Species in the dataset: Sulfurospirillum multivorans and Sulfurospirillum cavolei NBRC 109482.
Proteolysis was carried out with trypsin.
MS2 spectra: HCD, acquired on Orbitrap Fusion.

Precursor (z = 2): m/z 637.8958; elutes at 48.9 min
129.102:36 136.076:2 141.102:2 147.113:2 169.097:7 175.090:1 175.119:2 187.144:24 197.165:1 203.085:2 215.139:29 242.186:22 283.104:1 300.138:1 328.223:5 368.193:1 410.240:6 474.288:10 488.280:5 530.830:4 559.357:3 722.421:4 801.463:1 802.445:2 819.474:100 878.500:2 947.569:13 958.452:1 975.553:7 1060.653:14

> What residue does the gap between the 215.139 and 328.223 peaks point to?
Delta = 113.084; match: leucine or isoleucine (L/I) (residue mass 113.084).

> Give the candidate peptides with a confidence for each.
TILKPYGLLTR
Estimated probability: 99%

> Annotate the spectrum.
136.08 [immonium Y], 175.12 [y1+], 187.14 [a2+], 215.14 [b2+], 242.19 [LK internal], 328.22 [b3+], 410.24 [y7++], 474.29 [y8++], 530.83 [y9++], 559.36 [y5+], 722.42 [y6+], 801.46 [y7-H2O+], 802.45 [y7-NH3+], 819.47 [y7+], 947.57 [y8+], 1060.65 [y9+]

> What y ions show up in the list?
y1, y5, y6, y7, y8 and y9.

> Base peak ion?
What appears at m/z 819.474 is y7+, namely the last 7 residues (PYGLLTR), charge 1+.

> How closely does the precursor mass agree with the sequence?
Computed m/z 637.8952, giving +1.0 ppm error.

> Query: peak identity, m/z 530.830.
m/z 530.830, ion y9++, the last 9 residues (LKPYGLLTR), charge 2+.